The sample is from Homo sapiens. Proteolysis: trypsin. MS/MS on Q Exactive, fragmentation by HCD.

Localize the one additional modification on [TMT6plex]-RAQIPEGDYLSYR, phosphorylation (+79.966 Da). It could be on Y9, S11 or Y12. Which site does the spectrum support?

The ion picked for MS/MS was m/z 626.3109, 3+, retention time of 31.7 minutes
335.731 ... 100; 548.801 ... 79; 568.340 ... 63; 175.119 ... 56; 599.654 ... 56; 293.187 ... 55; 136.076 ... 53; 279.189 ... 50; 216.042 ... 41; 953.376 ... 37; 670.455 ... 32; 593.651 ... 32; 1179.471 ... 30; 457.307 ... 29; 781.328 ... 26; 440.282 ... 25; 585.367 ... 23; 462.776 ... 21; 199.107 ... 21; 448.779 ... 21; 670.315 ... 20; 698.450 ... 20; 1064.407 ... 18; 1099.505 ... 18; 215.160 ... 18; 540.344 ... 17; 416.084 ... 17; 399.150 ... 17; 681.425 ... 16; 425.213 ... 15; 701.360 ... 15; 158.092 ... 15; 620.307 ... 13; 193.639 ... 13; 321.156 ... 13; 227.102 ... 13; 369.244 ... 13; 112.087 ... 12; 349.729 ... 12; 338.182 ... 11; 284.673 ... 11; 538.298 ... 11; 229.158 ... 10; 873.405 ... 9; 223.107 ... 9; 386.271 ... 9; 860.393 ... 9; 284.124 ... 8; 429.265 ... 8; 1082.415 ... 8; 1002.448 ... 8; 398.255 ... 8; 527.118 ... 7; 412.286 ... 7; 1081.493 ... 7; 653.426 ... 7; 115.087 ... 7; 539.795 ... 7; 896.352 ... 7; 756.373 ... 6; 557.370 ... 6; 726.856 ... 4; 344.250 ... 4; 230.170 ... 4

The assignment to Y9 agrees with y3 at 425.213, y4 at 538.298 and b9^2 at 670.315, while the assignment to S11 does not. There is a fit between y2 at 338.182, y3 at 425.213 and b9^2 at 670.315 and Y9, and none between y2 at 338.182, y3 at 425.213 and b9^2 at 670.315 and Y12. The modification resides on Y9; written in full, [TMT6plex]-RAQIPEGDY[Phospho]LSYR.

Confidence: very high
Ion assignments:
- 112.09: imm(R-17)
- 136.08: imm(Y)
- 158.09: y1-17
- 175.12: y1
- 193.64: b1^2
- 199.11: internal PE-28
- 216.04: imm(Y(ph))
- 227.10: internal PE
- 229.16: b2^2
- 230.17: cleaved tag
- 284.12: internal PEG
- 284.67: b3-17^2
- 293.19: b3^2
- 321.16: y2-17
- 338.18: y2
- 349.73: b4^2
- 386.27: b1
- 398.26: b5^2
- 399.15: internal PEGD
- 416.08: internal GDY[Phospho]
- 425.21: y3
- 440.28: b2-17
- 457.31: b2
- 462.78: b6^2
- 538.30: y4
- 539.80: b8-18^2
- 548.80: b8^2
- 557.37: a3
- 568.34: b3-17
- 585.37: b3
- 593.65: precursor-98^3
- 620.31: precursor-18^3
- 670.32: b9^2
- 670.46: a4
- 681.43: b4-17
- 698.45: b4
- 726.86: b10^2
- 781.33: y5
- 896.35: y6
- 953.38: y7
- 1064.41: y8-18
- 1082.42: y8
- 1179.47: y9